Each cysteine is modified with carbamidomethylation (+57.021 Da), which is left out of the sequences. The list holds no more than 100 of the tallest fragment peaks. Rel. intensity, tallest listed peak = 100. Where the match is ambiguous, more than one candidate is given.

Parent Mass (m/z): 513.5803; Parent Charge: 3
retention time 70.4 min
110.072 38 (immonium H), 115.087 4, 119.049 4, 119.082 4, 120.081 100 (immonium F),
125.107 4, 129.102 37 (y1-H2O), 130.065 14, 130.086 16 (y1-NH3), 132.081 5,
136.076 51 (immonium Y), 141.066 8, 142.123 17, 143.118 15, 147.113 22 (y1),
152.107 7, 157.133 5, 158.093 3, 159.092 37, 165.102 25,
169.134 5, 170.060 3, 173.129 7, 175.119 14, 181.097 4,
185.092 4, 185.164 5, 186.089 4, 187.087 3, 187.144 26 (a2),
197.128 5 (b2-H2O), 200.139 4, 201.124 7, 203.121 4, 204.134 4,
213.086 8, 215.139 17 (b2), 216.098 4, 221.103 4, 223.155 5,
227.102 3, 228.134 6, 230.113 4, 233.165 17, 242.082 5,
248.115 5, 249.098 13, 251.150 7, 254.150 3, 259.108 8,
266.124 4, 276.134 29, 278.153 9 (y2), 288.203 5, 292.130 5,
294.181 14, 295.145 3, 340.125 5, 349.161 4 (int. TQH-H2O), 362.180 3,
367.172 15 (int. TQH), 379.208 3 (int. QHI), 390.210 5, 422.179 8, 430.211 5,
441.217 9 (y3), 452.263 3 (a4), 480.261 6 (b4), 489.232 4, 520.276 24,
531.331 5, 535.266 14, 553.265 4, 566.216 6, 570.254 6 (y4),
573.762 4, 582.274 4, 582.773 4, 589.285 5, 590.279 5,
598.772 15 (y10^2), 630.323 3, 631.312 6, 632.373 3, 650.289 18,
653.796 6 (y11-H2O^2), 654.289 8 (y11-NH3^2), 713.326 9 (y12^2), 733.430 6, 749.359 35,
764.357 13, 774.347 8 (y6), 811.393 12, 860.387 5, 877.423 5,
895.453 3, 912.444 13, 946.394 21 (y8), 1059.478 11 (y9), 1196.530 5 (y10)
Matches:
1) LTQHIGDGFEYMK [0.99]
Modified residues: none; Molecular formula: C69H103N17O21S; Calculated mass: 1537.7235 Da; Intensity explained: 43%; From protein: Spermidine synthase (NEMVEDRAFT_v1g165376, A7S1R0); Protein's organism: Nematostella vectensis

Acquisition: This sample is of Nematostella vectensis origin. The peptides result from digestion with trypsin. Fragment spectra were generated by HCD and measured on Q Exactive.